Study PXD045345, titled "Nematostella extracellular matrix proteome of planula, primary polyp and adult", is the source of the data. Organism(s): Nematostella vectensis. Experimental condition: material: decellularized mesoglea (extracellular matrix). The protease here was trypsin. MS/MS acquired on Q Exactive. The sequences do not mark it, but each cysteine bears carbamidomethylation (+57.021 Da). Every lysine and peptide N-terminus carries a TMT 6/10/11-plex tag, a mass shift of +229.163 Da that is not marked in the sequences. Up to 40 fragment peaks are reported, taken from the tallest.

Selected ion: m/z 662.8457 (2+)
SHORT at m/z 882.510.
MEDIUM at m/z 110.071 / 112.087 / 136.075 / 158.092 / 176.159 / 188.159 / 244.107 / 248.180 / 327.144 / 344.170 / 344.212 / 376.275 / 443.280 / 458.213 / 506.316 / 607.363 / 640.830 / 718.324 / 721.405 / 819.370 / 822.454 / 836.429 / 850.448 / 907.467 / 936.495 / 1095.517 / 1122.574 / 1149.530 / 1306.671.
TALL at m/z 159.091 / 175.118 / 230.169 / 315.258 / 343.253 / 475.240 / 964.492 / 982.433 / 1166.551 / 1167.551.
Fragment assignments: 230.169: whole tag, 159.091: immonium W, 175.118: y1, 982.433: y8, 475.240: y4, 343.253: b1, 964.492: b7, 315.258: a1, 850.448: b5, 721.405: b4, 506.316: b2, 158.092: y1-NH3, 907.467: b6, 819.370: y7, 344.170: y2-NH3, 822.454: a5, 136.075: immonium Y, 607.363: b3, 112.087: immonium R-NH3, 244.107: int GW, 458.213: y4-NH3, 718.324: y6, 936.495: a7
Candidate sequences: {"LYTNEGGWR": "99%"}
Chemical formula: C57[13C]4H90N15[15N]O17; Error: -0.4 ppm; Share of listed intensity explained: 66%; Cleavages seen: 8 of 8; From protein: Mitochondrial carrier protein (NEMVEDRAFT_v1g210708, A7SDS4); Protein positions: 266-274; Species: Nematostella vectensis; Residues the ladder does not order: none